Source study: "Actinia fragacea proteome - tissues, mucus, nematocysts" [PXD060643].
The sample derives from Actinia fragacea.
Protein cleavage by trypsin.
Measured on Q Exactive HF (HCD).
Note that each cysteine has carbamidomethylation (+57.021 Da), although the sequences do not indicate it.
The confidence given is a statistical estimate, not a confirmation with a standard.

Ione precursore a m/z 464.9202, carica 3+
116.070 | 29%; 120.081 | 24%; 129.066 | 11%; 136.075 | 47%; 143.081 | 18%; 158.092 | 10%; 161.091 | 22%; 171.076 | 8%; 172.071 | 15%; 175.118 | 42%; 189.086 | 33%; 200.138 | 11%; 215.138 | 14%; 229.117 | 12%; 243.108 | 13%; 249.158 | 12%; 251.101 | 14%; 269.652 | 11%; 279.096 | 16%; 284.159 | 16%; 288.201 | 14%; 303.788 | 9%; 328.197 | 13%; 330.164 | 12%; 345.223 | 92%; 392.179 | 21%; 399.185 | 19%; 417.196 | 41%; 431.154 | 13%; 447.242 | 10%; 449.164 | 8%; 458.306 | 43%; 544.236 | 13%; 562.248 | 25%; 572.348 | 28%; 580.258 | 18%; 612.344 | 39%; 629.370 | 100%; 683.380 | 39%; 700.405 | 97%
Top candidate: STLDYIAGNLGLR
Posterior probability: 99%
PTMs: none | Monoisotopic mass: 1391.7409 Da | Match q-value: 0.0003 | From protein: beta-N-acetylhexosaminidase (LOC116300351, A0A6P8IF06) | Position in protein: 25-37 | Specificity: one end was not made by the enzyme
Fragment annotation:
116.070 | 29% ?; 120.081 | 24% ?; 129.066 | 11% internal-AG; 136.075 | 47% imm Y; 143.081 | 18% ?; 158.092 | 10% y1-17; 161.091 | 22% a2; 171.076 | 8% b2-18; 172.071 | 15% internal-GN; 175.118 | 42% y1; 189.086 | 33% b2; 200.138 | 11% ?; 215.138 | 14% internal-TL; 229.117 | 12% internal-LD; 243.108 | 13% internal-AGN; 249.158 | 12% ?; 251.101 | 14% internal-DY-28; 269.652 | 11% ?; 279.096 | 16% internal-DY; 284.159 | 16% b3-18; 288.201 | 14% y2; 303.788 | 9% ?; 328.197 | 13% y3-17; 330.164 | 12% internal-TLD; 345.223 | 92% y3; 392.179 | 21% internal-LDY; 399.185 | 19% b4-18; 417.196 | 41% b4; 431.154 | 13% ?; 447.242 | 10% ?; 449.164 | 8% ?; 458.306 | 43% y4; 544.236 | 13% ?; 562.248 | 25% b5-18; 572.348 | 28% y5; 580.258 | 18% b5; 612.344 | 39% y6-17; 629.370 | 100% y6; 683.380 | 39% y7-17; 700.405 | 97% y7